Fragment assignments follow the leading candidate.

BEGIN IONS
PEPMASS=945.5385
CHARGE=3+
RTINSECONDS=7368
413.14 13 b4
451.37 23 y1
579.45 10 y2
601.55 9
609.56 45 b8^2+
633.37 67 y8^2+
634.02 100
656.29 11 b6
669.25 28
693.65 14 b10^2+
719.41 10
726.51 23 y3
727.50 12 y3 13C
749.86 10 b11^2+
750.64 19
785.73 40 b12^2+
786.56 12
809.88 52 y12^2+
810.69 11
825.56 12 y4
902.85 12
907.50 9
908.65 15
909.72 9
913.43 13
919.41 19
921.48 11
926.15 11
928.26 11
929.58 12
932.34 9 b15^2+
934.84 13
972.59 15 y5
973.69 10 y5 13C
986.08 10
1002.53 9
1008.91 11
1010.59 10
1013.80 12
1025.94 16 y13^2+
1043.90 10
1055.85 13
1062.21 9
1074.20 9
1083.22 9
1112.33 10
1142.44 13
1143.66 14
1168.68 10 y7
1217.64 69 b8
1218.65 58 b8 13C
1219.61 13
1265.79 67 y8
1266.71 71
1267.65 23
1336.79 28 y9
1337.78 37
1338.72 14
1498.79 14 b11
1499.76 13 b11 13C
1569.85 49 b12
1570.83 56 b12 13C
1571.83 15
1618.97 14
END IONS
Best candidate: (+42.01)-ADLANEEK(+304.21)PAIAPPVFVFQK(+304.21), 99%
Mods: acetylation on the N-terminus, a TMTpro tag on K8 and a TMTpro tag on K20; Matched intensity: 53%; Cleavages seen: 13 of 19; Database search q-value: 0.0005; Precursor neutral mass: 2833.594 Da

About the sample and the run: Sample from Homo sapiens. Proteins were cut into peptides with trypsin. Peptides were fragmented with CID and the spectra were recorded on Orbitrap Fusion Lumos. Low-resolution MS/MS; allow 0.5 m/z on fragment masses.